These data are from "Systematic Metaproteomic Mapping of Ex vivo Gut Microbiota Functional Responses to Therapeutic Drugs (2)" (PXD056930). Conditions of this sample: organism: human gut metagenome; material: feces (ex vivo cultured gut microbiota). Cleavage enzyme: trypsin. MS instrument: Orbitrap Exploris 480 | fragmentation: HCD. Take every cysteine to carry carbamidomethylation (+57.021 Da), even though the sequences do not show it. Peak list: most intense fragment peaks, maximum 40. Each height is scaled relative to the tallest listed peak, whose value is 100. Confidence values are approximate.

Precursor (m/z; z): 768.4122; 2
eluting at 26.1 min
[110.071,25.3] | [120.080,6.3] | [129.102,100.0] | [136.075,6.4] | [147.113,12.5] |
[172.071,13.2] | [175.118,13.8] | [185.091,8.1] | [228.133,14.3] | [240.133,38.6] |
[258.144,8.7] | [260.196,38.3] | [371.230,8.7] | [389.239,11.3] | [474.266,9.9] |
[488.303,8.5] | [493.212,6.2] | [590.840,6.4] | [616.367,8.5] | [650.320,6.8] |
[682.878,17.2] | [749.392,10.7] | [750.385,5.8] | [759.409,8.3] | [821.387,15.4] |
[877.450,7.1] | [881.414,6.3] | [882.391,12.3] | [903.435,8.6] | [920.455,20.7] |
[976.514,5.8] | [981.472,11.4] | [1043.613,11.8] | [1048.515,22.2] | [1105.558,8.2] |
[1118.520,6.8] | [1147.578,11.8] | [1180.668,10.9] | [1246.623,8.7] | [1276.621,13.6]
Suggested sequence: GNPSHTNLVQVEKI (very strong)
Modifications: none; Chemical formula: C66H110N20O22; Precursor mass error: -0.3 ppm; Stretches of unproven order: G1-N2, P3-S4, T6-L8, K13-I14
Labelled peaks: 110.071: imm(H), 172.071: b2, 185.091: int PS, 228.133: int NL, 240.133: int EK-H2O, 258.144: int EK, 260.196: y2, 371.230: y3-H2O, 389.239: y3, 488.303: y4, 493.212: b5, 590.840: y10++, 616.367: y5, 650.320: int PSHTNL, 682.878: y12++, 759.409: p-H2O++, 821.387: b8, 903.435: b9-NH3, 920.455: b9, 1043.613: y9, 1048.515: b10, 1147.578: b11, 1180.668: y10, 1276.621: b12